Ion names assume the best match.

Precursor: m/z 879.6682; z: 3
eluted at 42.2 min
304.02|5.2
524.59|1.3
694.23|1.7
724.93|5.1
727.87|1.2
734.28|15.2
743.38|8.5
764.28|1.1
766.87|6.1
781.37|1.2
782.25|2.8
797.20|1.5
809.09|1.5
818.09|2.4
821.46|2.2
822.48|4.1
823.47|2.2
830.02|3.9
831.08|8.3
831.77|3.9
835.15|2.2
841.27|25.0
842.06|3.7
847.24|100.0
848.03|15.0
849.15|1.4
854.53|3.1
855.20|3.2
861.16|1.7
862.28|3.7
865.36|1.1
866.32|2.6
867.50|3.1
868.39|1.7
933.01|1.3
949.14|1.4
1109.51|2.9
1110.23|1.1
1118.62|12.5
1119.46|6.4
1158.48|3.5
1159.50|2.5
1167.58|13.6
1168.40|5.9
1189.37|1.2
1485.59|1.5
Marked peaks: 724.93: y11 2+ | 782.25: y12 2+ | 818.09: y13 2+ | 766.87: y18 3+ | 1189.37: b10 | 1167.58: b19 2+ | 866.32: y14-H2O 2+ | 1118.62: b19-H3PO4 2+ | 734.28: y18-H3PO4 3+ or b18-H2O 3+ | 847.24: precursor-H3PO4 3+
Putative peptide: [-17.0265]-QLDHES[+79.9663]DDADREDEERSQDER 90%
Modified residues: cyclisation to pyroglutamate on the N-terminus and phosphorylation on S6; Calculated monoisotopic mass: 2635.9896 Da; Error: -2.6 ppm; Share of listed intensity explained: 54%; Bond coverage: 5 of 20; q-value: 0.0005; Protein match: DmX-like protein 2 (Dmxl2, Q8BPN8); Residues: 418-438; Observed mass: 2635.983 Da; Order not shown by the fragments: Q1-D3, H4-D8, R11-D19, E20-R21

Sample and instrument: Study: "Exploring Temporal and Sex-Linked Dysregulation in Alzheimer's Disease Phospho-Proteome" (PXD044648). Sampled organism(s): Mus musculus. Sample details: material: hippocampus; time: 9 months of age; extract: TiO2-enriched phosphopeptides. Protease used: trypsin. Instrument: LTQ Orbitrap Elite; fragmentation: CID. Fragments were measured at unit resolution, so match them within 0.5 m/z.